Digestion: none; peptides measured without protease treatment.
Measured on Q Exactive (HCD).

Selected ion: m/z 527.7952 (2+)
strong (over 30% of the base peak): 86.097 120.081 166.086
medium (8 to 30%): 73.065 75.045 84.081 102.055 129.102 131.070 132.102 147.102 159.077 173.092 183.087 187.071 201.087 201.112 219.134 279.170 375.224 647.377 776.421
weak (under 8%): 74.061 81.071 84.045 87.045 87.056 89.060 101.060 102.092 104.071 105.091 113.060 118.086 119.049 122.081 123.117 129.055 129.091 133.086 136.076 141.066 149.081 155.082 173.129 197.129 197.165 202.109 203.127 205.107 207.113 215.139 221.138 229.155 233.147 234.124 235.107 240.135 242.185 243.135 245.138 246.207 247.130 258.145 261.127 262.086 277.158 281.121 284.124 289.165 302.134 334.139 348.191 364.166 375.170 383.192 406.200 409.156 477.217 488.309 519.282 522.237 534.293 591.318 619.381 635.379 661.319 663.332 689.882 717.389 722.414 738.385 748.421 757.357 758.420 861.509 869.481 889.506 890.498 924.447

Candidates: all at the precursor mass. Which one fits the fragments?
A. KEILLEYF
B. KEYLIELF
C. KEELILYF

Option B. b and y ions matched in the spectrum: 3 for A, 7 for B and 3 for C.

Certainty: 0.99
Explained peaks: 84.045 = imm E-H2O; 84.081 = imm K-NH3; 86.097 = imm L/I; 102.055 = imm E; 120.081 = imm F; 136.076 = imm Y; 166.086 = y1; 240.135 = b2-H2O; 258.145 = b2; 279.170 = y2; 406.200 = internal EYL; 519.282 = p-NH3++; 534.293 = b4; 619.381 = a5; 647.377 = b5; 748.421 = a6; 776.421 = b6; 861.509 = a7; 889.506 = b7
Looks chimeric with: GEFSFLKDL (2+), giving 132.102 = y1; 187.071 = b2; 247.130 = y2; 334.139 = b3; 375.224 = y3; 488.309 = y4; 635.379 = y5; 722.414 = y6; 869.481 = y7; 924.447 = b8